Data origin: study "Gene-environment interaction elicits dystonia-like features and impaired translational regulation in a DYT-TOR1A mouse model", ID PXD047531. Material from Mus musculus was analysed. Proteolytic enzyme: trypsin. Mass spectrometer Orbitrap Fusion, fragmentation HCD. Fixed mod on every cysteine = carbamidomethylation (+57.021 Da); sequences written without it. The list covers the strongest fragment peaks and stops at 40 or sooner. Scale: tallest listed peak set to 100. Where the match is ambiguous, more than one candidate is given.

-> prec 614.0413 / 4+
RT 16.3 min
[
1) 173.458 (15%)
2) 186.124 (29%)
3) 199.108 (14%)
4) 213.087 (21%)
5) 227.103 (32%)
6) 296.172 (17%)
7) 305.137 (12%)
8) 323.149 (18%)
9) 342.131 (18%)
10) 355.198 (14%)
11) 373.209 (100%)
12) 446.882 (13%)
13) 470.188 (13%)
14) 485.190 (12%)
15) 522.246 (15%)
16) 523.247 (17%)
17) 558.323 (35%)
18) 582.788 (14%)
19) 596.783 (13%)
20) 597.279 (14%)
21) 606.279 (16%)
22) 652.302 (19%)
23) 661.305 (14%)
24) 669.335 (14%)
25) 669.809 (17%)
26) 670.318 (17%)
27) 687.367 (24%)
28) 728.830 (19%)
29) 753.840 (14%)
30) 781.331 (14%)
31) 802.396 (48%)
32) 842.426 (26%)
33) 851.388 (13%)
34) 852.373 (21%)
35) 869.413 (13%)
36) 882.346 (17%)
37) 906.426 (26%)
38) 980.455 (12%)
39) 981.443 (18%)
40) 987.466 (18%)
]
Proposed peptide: QGKPEEEAKPDEQGQDEGKPEK
Confidence: fairly high
Mass error: +0.3 ppm
Share of listed intensity explained: 75%
Order not fixed by the main ion series: Q1-A8, P10-E12, G14-Q15, G18-K19, P20-K22
Peak assignments: {"186.124": "GK internal", "199.108": "PE-CO internal", "213.087": "PD internal", "227.103": "PE internal", "296.172": "b3-H2O", "342.131": "PDE internal", "355.198": "y3-H2O", "373.209": "y3", "446.882": "b12+++", "470.188": "PDEQ internal", "485.190": "PEEE internal", "523.247": "b5-NH3", "558.323": "y5", "596.783": "b11-NH3++", "597.279": "b11-NH3++ iso1", "652.302": "b6-NH3", "661.305": "b12-NH3++", "669.809": "b12++", "687.367": "y6", "728.830": "y13++", "753.840": "b14-NH3++", "781.331": "b7-NH3", "802.396": "y7", "851.388": "b8-H2O", "852.373": "b8-NH3", "869.413": "b8", "980.455": "b9-NH3", "987.466": "y9"}